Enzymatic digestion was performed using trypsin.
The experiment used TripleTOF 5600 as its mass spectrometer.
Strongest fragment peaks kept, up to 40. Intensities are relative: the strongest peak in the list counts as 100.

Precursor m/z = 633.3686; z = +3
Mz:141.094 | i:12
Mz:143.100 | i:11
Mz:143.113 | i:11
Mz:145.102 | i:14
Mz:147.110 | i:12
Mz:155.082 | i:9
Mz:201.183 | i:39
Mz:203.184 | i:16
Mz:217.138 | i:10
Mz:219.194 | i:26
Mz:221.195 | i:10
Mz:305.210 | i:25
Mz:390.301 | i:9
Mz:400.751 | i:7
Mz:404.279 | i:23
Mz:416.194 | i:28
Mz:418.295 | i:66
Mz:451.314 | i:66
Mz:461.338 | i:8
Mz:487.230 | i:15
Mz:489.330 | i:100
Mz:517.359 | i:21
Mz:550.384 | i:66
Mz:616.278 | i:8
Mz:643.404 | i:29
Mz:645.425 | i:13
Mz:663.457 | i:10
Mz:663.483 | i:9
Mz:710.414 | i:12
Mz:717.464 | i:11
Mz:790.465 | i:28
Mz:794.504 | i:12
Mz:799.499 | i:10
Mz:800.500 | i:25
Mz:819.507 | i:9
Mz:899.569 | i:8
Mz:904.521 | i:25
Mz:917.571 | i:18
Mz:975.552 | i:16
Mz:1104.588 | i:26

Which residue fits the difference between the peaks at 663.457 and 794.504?
Delta = 131.047; match: methionine (M) (residue mass 131.040).

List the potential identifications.
[iTRAQ8plex]-LAPGFNAEMIVK[iTRAQ8plex], 99%

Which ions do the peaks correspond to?
- b2, 489.330
- y1, 451.314
- b1, 418.295
- y2, 550.384
- b4, 643.404
- b5, 790.465
- b8, 1104.588
- b6, 904.521
- whole tag, 305.210
- b7, 975.552
- int PGFNA, 487.230
- y4, 794.504
- y3, 663.457
- int PG, 155.082
- a1, 390.301
- a2, 461.338

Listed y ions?
y1, y2, y3 and y4.